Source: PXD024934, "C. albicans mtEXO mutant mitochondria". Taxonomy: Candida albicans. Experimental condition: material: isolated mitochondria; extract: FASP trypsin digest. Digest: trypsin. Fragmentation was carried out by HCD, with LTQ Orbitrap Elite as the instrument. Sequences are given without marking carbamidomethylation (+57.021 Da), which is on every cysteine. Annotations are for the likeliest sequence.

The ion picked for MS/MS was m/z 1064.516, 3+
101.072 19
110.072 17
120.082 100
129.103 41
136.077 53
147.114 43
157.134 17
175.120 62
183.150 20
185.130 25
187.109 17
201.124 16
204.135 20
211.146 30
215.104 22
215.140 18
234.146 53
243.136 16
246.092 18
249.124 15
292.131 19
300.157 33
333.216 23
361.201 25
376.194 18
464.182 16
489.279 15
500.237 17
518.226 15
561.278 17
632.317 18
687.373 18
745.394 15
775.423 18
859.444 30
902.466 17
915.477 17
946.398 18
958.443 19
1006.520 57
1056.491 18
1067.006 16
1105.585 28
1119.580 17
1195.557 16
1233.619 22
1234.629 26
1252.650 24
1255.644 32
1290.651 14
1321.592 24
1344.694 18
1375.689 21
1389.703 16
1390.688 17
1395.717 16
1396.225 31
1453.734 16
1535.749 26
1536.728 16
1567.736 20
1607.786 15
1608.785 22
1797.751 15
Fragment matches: 110.072 is imm H | 120.082 is imm F | 157.134 is a2+ | 175.120 is y1+ | 185.130 is b2+ | 300.157 is b3+ | 361.201 is y2+ | 561.278 is y4+ | 632.317 is y5+ | 745.394 is y6+ | 859.444 is y7+ | 1006.520 is y8+ | 1105.585 is y9+ | 1234.629 is y10-H2O+ | 1252.650 is y10+ | 1567.736 is y13-NH3+ | 1607.786 is b15+ | 1608.785 is b15+ isotope
Match: AIDAPIFHVNADDVEACTFVFNLAAEWR [highly likely]
PTMs: only the fixed ones
Theoretical neutral mass: 3190.5182 Da
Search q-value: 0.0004
Source protein: 2-oxoglutarate dehydrogenase, mitochondrial (KGD1, A0A1D8PJ26)
Location: 449-476
Species: Candida albicans
Precursor neutral mass: 3190.526 Da